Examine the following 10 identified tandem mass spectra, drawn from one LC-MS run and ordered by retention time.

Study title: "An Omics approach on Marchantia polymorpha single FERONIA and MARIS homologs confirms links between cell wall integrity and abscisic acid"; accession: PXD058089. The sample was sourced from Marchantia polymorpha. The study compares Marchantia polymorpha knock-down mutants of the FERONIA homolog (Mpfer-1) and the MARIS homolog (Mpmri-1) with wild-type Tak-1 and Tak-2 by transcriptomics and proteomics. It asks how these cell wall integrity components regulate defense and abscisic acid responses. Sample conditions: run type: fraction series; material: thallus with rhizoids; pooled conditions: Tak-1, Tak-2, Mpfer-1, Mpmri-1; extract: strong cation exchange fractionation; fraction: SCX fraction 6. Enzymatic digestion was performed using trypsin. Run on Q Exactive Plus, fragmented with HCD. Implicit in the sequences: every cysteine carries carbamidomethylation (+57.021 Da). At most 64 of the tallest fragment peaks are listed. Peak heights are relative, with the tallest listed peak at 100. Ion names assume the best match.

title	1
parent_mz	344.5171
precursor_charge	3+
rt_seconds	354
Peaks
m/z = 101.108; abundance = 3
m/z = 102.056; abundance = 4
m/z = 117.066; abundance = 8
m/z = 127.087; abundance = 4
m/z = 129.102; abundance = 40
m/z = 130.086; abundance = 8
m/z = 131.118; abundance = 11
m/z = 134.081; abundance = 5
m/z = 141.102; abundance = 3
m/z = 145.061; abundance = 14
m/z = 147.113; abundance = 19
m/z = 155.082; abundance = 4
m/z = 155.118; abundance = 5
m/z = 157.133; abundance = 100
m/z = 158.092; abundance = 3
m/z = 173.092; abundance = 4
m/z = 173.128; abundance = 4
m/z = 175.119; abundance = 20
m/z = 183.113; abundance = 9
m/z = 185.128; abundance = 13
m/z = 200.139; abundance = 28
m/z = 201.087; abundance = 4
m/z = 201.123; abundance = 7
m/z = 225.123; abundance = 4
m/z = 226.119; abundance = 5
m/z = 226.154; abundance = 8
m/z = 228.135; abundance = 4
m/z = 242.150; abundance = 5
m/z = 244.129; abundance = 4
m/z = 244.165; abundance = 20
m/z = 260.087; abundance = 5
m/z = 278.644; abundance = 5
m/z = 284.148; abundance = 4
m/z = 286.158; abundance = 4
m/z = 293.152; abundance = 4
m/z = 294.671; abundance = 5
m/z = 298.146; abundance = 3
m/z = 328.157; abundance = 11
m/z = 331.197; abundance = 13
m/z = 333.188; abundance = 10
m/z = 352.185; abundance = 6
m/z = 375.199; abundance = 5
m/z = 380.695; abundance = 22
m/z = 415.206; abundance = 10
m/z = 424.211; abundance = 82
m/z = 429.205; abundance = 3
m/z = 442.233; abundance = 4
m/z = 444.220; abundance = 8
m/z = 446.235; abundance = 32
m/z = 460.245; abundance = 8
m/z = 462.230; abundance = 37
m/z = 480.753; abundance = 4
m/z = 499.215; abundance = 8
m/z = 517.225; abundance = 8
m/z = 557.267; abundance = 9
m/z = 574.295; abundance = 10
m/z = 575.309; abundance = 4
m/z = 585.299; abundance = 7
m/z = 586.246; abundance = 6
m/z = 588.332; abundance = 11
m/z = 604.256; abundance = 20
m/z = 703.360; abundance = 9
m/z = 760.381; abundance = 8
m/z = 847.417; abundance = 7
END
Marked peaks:
ion	m/z
imm K	101.108
imm E	102.056
internal SG-CO	117.066
y1-H2O	129.102
y1-NH3	130.086
internal SG	145.061
y1	147.113
a2	157.133
internal IS-CO	173.128
internal IS-H2O	183.113
b2	185.128
internal IS	201.123
y2-H2O	226.154
internal DK	244.129
y2	244.165
internal SGD	260.087
y5-NH3++	286.158
y5++	294.671
y3	331.197
y6++	352.185
y7++	380.695
y8-H2O++	415.206
y8++	424.211
y4-H2O	442.233
y4	460.245
y9++	480.753
y5	588.332
y6	703.360
y7	760.381
y8	847.417
First choice: AISGDKESPK
Probability correct: 99%
Order not shown by the fragments: none

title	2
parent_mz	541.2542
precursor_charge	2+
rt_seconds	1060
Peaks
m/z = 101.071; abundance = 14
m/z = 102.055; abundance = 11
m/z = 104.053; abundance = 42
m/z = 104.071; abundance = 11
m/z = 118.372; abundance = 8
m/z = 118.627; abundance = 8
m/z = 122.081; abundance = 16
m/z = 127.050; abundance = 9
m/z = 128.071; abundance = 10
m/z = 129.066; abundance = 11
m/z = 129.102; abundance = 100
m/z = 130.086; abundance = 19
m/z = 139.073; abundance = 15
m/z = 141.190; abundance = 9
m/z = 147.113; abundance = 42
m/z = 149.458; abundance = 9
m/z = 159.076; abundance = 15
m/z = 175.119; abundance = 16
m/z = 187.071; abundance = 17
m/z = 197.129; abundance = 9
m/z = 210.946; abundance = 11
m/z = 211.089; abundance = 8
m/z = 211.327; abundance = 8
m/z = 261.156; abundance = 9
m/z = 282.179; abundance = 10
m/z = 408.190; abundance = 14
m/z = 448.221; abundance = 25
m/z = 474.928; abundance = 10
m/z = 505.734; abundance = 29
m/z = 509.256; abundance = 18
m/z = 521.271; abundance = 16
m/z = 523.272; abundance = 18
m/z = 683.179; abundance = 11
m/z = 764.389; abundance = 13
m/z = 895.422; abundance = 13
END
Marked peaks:
ion	m/z
imm M	104.053
y1-H2O	129.102
y1-NH3	130.086
y1	147.113
a2	159.076
b2	187.071
y2	261.156
y3	408.190
y7++	448.221
y8++	505.734
p-CH4SO++	509.256
y4	521.271
y6	764.389
y7	895.422
First choice: ADMDKLM(ox)NK
Probability correct: 99%
Order not shown by the fragments: D4-K5

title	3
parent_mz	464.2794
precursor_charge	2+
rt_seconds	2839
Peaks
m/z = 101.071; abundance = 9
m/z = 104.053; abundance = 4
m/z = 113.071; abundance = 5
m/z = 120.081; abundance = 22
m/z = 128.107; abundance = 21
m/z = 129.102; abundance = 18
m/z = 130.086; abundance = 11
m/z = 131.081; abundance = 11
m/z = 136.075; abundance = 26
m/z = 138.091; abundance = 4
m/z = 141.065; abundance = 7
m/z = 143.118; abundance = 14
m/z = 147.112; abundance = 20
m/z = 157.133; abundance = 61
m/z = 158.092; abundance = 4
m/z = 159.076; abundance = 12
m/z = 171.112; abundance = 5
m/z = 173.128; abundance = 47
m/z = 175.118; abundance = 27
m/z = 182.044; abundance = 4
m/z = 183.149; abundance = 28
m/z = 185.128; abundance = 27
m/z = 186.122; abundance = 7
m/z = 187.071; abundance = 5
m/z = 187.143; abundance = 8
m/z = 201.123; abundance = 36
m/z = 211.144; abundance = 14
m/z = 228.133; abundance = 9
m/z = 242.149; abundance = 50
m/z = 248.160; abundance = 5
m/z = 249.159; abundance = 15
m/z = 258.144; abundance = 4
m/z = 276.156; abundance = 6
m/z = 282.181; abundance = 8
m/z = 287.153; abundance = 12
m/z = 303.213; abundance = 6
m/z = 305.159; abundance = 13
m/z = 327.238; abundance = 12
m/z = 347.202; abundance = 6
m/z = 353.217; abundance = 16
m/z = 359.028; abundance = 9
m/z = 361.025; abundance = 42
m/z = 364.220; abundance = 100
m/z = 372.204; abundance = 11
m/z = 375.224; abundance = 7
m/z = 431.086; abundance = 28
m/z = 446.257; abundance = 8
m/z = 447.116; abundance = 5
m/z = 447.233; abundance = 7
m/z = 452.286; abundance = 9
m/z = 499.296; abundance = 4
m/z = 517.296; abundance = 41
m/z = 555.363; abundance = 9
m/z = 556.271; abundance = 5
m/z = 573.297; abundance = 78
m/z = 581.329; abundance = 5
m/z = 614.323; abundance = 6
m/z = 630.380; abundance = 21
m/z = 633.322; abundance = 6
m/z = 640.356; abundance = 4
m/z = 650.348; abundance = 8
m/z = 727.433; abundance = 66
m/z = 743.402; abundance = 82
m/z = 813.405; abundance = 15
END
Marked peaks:
ion	m/z
y1-H2O	129.102
y1-NH3	130.086
y1	147.112
a2	173.128
b2	201.123
y2-H2O	258.144
y2	276.156
internal PLA	282.181
internal PLAA	353.217
y7++	364.220
y3	375.224
y4	446.257
y5	517.296
y6	630.380
y7	727.433
First choice: VTPLAAVEK
Probability correct: 99%
Order not shown by the fragments: V1-T2
Likely also present: AIGLPETAR [z=2] - y1 175.118, b2 185.128, b3 242.149, y3 347.202, b5 452.286, y5 573.297, b6 581.329, y7 743.402

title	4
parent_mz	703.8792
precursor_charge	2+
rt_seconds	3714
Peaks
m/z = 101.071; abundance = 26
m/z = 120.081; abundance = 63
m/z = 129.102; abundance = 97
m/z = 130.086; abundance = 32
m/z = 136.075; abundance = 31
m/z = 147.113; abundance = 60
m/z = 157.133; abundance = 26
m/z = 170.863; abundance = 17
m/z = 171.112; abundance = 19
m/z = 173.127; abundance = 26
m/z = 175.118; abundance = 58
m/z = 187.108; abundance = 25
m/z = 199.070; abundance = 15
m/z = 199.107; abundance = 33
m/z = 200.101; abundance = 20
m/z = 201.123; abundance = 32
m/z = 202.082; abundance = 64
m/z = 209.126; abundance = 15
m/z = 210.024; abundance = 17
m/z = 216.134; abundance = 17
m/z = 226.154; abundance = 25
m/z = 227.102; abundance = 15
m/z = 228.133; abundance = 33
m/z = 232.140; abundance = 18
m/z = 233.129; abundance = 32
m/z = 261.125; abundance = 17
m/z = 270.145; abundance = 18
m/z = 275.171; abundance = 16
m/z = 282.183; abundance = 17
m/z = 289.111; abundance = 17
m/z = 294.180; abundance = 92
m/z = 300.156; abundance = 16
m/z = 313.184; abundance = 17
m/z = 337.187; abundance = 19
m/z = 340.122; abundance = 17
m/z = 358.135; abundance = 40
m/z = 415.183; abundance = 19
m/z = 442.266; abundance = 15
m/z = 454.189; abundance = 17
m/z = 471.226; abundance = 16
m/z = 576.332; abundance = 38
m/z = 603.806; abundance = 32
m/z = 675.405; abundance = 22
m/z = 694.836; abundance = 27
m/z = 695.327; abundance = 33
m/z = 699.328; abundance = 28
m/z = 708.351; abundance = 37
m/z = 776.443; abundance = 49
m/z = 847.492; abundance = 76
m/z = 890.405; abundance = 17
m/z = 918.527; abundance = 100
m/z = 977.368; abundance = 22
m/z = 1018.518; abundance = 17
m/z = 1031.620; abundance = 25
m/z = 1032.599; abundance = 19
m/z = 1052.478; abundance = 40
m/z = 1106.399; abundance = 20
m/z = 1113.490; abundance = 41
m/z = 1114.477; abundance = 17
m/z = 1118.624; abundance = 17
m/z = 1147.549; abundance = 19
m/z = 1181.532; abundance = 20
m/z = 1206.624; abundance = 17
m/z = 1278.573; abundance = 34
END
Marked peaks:
ion	m/z
imm Q	101.071
y1-H2O	129.102
y1-NH3	130.086
y1	147.113
b2	202.082
y2	275.171
b3	289.111
b4-H2O	358.135
b5-H2O	471.226
y5	576.332
y6	675.405
y7	776.443
y8	847.492
y9	918.527
y10	1031.620
y11	1118.624
First choice: SNSSLAATVSTLQK
Probability correct: 99%
Order not shown by the fragments: S1-N2, S10-L12

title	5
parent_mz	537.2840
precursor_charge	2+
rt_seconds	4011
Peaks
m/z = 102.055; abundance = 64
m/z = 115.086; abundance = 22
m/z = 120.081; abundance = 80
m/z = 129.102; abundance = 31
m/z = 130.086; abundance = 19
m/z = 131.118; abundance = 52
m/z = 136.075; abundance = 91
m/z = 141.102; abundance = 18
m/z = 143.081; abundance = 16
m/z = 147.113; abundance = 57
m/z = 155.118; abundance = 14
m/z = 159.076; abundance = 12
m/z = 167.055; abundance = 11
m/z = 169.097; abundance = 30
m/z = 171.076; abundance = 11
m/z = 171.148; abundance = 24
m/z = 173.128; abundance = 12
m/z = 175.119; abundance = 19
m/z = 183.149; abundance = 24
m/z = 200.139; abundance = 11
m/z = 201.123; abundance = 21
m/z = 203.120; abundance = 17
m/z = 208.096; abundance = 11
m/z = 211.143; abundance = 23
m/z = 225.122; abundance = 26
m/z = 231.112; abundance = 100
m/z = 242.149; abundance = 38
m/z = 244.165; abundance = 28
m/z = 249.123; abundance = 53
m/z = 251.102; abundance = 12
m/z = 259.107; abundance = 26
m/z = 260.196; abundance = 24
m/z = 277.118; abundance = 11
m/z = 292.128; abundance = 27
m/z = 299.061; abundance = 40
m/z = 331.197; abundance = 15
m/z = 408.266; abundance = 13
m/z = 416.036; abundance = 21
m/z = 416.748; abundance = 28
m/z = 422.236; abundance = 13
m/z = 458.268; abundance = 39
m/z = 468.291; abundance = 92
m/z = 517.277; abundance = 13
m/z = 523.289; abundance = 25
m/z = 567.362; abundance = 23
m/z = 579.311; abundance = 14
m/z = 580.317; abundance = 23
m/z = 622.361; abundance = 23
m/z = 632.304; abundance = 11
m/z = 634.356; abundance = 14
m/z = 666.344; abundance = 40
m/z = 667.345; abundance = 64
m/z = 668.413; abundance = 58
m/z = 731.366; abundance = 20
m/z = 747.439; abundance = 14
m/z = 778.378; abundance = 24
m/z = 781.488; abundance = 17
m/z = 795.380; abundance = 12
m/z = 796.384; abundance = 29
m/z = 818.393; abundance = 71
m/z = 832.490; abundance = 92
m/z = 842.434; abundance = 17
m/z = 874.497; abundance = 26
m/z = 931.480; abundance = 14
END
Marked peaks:
ion	m/z
a2	115.086
y1-H2O	129.102
y1-NH3	130.086
b2	143.081
y1	147.113
y2	244.165
y3	331.197
y4	517.277
y5	632.304
y6	731.366
y7	818.393
y8	931.480
First choice: AAISVDWSPK
Probability correct: 90%
Order not shown by the fragments: none

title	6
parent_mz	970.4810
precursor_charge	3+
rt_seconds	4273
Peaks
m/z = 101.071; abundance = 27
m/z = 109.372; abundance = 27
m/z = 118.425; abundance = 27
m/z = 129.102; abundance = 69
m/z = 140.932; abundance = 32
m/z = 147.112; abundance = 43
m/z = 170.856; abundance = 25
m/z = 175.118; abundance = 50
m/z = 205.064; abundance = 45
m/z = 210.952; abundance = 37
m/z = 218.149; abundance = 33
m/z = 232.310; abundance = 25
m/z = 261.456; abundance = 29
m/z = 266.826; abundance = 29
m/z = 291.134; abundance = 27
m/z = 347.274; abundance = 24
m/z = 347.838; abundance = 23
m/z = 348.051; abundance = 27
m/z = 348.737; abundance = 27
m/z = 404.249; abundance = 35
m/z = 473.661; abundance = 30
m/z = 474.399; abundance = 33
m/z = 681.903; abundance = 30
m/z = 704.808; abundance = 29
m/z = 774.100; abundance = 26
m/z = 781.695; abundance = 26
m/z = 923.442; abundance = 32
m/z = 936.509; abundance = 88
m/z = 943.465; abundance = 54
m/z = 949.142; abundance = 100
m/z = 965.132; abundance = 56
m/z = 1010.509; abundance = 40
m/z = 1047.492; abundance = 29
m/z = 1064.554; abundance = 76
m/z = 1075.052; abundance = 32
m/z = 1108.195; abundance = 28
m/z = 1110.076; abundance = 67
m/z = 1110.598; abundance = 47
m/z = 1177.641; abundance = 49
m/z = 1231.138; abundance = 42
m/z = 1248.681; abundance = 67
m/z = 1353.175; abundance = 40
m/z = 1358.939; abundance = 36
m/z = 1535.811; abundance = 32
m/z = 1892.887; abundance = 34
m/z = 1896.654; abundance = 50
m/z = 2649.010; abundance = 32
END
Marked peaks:
ion	m/z
imm Q	101.071
y1-H2O	129.102
y1	147.112
b2	205.064
y2	218.149
y4	404.249
b17++	923.442
y9	936.509
p-CH4SO+++	949.142
y19++	1010.509
y10	1064.554
y21++	1110.076
y11	1177.641
y23++	1231.138
y12	1248.681
y25++	1353.175
First choice: GM(ox)EDELAKENNKNTAALQGNITFSVAK
Probability correct: 90%
Order not shown by the fragments: G1-M2, E3-D4, E5-L6, A7-K8, E9-A15, G19-F23, S24-V25

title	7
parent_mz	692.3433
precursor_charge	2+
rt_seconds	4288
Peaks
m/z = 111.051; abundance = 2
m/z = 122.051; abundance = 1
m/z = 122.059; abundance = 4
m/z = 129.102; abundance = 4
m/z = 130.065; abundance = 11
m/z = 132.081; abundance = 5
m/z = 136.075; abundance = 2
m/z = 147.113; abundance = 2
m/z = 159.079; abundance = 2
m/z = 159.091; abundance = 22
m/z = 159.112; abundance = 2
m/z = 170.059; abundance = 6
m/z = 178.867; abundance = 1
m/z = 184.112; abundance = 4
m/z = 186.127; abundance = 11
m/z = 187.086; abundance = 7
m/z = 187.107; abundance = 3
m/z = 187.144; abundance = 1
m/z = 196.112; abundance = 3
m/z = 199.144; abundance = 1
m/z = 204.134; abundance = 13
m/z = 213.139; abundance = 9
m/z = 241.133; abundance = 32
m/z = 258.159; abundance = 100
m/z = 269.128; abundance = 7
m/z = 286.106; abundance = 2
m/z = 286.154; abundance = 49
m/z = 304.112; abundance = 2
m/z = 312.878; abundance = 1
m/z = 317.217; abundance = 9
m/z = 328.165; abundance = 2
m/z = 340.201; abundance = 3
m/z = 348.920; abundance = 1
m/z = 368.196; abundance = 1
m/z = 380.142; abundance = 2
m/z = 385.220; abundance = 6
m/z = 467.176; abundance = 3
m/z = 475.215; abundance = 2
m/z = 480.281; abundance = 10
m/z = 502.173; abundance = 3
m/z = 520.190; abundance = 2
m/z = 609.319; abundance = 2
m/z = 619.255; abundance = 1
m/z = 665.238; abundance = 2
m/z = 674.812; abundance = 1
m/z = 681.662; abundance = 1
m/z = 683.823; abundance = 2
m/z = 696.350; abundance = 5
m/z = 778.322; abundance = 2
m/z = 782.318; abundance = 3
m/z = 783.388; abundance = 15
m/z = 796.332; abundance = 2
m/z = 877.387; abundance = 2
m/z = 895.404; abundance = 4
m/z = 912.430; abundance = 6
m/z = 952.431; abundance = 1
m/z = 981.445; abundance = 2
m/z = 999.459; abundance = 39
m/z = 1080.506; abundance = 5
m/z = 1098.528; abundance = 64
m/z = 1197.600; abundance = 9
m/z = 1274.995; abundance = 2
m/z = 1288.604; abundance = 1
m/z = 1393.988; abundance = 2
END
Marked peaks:
ion	m/z
y1-H2O	129.102
imm Y	136.075
y1	147.113
imm W	159.091
y2-NH3	187.107
internal VV	199.144
y2	204.134
a2	258.159
b2	286.154
internal SES	304.112
y3	317.217
internal SEY	380.142
b3	385.220
internal SSEY	467.176
y4	480.281
y5	609.319
p-NH3++	683.823
y6	696.350
y7	783.388
y8-NH3	895.404
y8	912.430
y9-H2O	981.445
y9	999.459
y10-H2O	1080.506
y10	1098.528
y11	1197.600
First choice: WVVSESSEYLGK
Probability correct: 99%
Order not shown by the fragments: none

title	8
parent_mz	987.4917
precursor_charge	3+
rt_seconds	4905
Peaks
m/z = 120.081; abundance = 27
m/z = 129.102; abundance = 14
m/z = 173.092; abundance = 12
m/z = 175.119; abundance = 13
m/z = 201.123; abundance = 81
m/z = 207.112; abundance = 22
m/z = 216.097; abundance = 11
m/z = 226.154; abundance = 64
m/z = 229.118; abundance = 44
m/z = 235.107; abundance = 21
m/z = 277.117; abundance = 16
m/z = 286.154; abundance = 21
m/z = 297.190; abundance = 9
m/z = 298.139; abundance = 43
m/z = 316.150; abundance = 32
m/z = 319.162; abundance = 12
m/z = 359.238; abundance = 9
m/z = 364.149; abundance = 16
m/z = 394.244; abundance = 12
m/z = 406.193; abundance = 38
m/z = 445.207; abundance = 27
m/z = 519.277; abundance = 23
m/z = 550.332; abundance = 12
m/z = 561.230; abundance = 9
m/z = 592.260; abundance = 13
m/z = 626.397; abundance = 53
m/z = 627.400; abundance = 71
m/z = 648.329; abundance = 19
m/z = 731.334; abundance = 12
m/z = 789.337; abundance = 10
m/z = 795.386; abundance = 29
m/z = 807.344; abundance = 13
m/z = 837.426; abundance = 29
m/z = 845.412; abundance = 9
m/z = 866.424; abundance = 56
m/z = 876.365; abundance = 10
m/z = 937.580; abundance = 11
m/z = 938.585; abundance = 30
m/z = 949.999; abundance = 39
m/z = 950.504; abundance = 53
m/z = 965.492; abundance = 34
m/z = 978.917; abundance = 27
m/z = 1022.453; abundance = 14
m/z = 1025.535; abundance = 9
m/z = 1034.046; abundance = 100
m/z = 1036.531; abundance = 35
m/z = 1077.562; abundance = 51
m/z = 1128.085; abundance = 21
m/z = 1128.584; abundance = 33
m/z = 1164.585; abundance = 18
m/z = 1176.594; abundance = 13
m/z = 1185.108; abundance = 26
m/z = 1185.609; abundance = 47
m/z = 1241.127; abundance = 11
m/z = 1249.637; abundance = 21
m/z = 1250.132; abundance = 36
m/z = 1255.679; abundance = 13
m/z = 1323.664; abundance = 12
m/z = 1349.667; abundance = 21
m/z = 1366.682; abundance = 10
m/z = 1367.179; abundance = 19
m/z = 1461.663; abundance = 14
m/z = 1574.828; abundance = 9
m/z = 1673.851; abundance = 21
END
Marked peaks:
ion	m/z
imm F	120.081
y1-H2O	129.102
a2	201.123
internal SF-CO	207.112
internal NT	216.097
internal PK	226.154
b2	229.118
internal SF	235.107
internal FE	277.117
internal APK	297.190
b3-H2O	298.139
b3	316.150
y3	319.162
internal SFE	364.149
internal PAPK	394.244
y4	406.193
b4-H2O	445.207
y5	519.277
internal PKPGAV	550.332
b5	592.260
b7-H2O	789.337
y7	795.386
b7	807.344
y17++	837.426
y8	866.424
b8-H2O	876.365
y19++	949.999
y19++ 13C	950.504
y9	965.492
y21-NH3++	1025.535
y21++	1034.046
y10	1036.531
y22++	1077.562
y23++	1128.085
y23++ 13C	1128.584
y11	1164.585
y24-NH3++	1176.594
y24++	1185.108
y24++ 13C	1185.609
y25++	1249.637
y25++ 13C	1250.132
y13	1349.667
y27++	1366.682
y27++ 13C	1367.179
y17	1673.851
First choice: DISFENTSPAPKPGAVGQQAVAFEISGDK
Probability correct: 99%
Order not shown by the fragments: D1-I2, P9-A10, P11-K12, P13-V16, G17-Q18, F23-E24, G27-K29

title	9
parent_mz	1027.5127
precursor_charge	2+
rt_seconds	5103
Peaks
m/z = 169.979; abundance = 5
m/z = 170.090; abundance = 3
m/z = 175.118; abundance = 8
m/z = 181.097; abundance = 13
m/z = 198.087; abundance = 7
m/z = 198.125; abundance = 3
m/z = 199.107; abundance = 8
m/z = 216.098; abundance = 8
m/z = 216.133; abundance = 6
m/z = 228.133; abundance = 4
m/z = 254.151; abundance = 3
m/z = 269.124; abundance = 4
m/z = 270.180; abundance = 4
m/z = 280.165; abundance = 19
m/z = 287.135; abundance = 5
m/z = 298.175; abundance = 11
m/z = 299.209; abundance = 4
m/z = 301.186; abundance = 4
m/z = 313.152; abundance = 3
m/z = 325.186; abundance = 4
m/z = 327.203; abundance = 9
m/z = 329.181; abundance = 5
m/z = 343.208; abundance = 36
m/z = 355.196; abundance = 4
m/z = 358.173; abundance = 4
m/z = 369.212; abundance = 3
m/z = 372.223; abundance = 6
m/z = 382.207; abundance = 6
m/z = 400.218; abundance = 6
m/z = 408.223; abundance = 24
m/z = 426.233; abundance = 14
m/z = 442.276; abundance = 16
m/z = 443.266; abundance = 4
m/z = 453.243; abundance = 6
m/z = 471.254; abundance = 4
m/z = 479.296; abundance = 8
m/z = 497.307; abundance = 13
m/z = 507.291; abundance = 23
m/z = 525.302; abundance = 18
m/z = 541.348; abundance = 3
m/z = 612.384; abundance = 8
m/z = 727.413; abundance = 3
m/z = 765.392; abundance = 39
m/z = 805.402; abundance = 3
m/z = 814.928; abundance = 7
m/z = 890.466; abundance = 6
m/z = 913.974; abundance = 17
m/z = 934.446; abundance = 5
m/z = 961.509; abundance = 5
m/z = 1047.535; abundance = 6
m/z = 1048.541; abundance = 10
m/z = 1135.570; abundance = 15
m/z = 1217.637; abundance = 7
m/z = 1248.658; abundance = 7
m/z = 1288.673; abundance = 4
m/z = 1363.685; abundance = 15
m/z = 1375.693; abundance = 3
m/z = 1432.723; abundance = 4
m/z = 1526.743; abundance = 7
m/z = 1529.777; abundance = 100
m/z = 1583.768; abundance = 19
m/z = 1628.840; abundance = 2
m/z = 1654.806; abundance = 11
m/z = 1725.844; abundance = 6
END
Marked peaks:
ion	m/z
y1	175.118
b3-H2O	198.087
b3	216.098
internal AVV	270.180
a4	301.186
internal ALAA	327.203
b4	329.181
y3	343.208
a5	372.223
b5-H2O	382.207
b5	400.218
y4	442.276
b6-H2O	453.243
b6	471.254
y5	541.348
y6	612.384
y7	727.413
y8	890.466
y9	961.509
y10	1048.541
y11	1135.570
y12	1248.658
y13	1363.685
y14	1526.743
y15	1583.768
y16	1654.806
y17	1725.844
First choice: GSALAAGYDLSSAYDAVVPAR
Probability correct: 99%
Order not shown by the fragments: G1-A3, P19-A20
Likely also present: AGVPTVPGSAGLIETTEEAVR [z=2] - b3 228.133, b4 325.186, b5 426.233, b6 525.302, y7 805.402, y8 934.446, y9 1047.535, y11 1217.637, y12 1288.673, y14 1432.723, y15 1529.777, y16 1628.840

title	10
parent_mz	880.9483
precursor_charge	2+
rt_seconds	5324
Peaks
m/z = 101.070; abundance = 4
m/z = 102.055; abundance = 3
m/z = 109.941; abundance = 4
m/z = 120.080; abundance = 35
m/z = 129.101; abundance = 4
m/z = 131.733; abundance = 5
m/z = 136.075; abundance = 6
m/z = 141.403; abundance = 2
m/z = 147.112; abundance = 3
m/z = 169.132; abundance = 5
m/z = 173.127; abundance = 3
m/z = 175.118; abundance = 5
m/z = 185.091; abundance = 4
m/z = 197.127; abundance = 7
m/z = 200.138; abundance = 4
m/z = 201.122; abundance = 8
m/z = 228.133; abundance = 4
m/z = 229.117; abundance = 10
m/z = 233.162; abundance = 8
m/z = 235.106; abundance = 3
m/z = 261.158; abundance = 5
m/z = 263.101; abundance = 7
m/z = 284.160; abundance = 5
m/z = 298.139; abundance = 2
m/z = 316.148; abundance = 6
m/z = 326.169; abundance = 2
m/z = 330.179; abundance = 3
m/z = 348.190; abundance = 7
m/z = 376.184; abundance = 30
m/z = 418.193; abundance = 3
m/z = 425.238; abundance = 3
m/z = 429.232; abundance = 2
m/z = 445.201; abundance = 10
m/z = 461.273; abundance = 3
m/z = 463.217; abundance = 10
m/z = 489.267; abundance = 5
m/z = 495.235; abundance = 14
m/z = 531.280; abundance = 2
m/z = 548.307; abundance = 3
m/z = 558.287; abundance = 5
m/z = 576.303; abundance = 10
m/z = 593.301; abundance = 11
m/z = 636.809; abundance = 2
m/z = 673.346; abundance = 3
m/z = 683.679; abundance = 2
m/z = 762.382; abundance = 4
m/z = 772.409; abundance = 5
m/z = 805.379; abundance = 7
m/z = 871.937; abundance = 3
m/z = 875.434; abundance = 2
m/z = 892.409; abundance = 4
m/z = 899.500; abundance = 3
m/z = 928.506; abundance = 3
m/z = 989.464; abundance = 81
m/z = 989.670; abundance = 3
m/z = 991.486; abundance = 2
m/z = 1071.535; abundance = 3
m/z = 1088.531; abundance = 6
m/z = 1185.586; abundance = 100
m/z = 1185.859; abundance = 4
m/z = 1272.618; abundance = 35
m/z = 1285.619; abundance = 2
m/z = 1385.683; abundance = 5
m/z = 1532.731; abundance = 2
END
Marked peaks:
ion	m/z
imm F	120.080
internal PV-CO	169.132
y1	175.118
internal SP	185.091
internal PV	197.127
a2	201.122
b2	229.117
internal FL-CO	233.162
internal DF-CO	235.106
internal FL	261.158
internal DF	263.101
internal SPV	284.160
internal DLS-H2O	298.139
internal DLS	316.148
internal PDL	326.169
a3	348.190
b3	376.184
a4	461.273
internal DFLS	463.217
b4	489.267
y9++	495.235
a5	548.307
b5-H2O	558.287
b5	576.303
y5	593.301
y12++	636.809
b6	673.346
b7	772.409
y7	805.379
p-H2O++	871.937
y8	892.409
y9	989.464
y10	1088.531
y11	1185.586
y12	1272.618
y13	1385.683
First choice: LDFLSPVPSPDLSMSR
Probability correct: 99%
Order not shown by the fragments: L1-D2, P10-D11, L12-S15